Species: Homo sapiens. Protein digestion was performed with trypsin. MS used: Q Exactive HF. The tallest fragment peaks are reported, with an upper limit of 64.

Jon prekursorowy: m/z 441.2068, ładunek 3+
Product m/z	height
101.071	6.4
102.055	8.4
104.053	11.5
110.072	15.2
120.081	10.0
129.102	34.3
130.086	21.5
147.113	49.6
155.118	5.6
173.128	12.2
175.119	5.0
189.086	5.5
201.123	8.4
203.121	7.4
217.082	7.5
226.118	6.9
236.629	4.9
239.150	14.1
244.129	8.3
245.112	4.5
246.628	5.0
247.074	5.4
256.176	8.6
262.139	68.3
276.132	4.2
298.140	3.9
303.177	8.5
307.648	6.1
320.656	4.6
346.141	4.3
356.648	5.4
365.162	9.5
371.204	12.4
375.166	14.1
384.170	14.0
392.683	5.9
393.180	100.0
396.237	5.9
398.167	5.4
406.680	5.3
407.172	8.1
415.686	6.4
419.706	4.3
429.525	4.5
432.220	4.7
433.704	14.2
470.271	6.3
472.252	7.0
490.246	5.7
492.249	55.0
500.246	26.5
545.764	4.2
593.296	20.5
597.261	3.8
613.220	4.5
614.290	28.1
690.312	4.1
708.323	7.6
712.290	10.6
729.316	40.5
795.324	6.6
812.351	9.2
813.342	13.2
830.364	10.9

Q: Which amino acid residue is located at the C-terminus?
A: Lysine (K)

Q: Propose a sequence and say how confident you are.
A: VRDENDTVMDK
How sure: almost certain, 99%
Competing matches: none

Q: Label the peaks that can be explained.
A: 393.180 -> y3, 262.139 -> y2, 492.249 -> y4, 147.113 -> y1, 729.316 -> b6, 129.102 -> y1-H2O, 614.290 -> b5, 500.246 -> b4, 130.086 -> y1-NH3, 593.296 -> y5, 239.150 -> b2-NH3, 375.166 -> y3-H2O, 813.342 -> b7-NH3, 371.204 -> b3, 173.128 -> int TV-CO, 104.053 -> imm. M, 830.364 -> b7, 712.290 -> b6-NH3, 120.081 -> b2-NH3²⁺, 365.162 -> b6²⁺, 812.351 -> b7-H2O, 256.176 -> b2, 102.055 -> imm. E, 201.123 -> int TV, 244.129 -> y2-H2O, 407.172 -> b7-NH3²⁺, 708.323 -> y6, 217.082 -> int DT, 472.252 -> a4, 415.686 -> b7²⁺, 307.648 -> b5²⁺, 189.086 -> int DT-CO, 356.648 -> b6-NH3²⁺, 247.074 -> int MD, 406.680 -> b7-H2O²⁺, 246.628 -> y4²⁺, 245.112 -> y2-NH3, 346.141 -> int VMD, 690.312 -> y6-H2O, 597.261 -> b5-NH3

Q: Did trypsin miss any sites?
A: 1 altogether: after R2.

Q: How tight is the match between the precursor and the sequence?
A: The deviation from the calculated m/z of 441.2066 is +0.4 ppm.